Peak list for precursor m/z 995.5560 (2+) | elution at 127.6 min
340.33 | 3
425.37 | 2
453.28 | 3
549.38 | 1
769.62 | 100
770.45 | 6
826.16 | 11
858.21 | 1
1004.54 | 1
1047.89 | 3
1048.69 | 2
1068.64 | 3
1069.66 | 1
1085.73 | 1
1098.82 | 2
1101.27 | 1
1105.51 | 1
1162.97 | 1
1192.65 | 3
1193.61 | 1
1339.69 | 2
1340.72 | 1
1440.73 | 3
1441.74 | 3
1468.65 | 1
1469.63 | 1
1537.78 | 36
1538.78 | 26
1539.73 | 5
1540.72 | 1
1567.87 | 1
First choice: LIIIPPFQYEGAVVSSTR - high, 90%
PTMs: none
Elemental formula: C93H148N22O26
Theoretical neutral mass: 1989.0935 Da
Explained intensity: 80%
Backbone bonds with an ion: 5 of 17
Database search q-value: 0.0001
Taxon: Bdellovibrio bacteriovorus
Stretches of unproven order: P6-Y9, E10-V13, V14-R18
Identified fragments:
340.33  b3
425.37  a4
549.38  y5
769.62  y14 2+
826.16  y15 2+
1085.73  b9
1440.73  y13
1537.78  y14
1538.78  y14 13C

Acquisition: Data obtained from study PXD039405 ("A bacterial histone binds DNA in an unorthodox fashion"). Experimental condition: organism: Bdellovibrio bacteriovorus; material: cells; extract: sucrose gradient top fraction (soluble cytosolic proteins); method: LTQ Orbitrap Velos, CID, 120 min stepped gradient. The proteins were cleaved with trypsin. The method of fragmentation was CID. Low-resolution MS/MS; allow 0.5 m/z on fragment masses.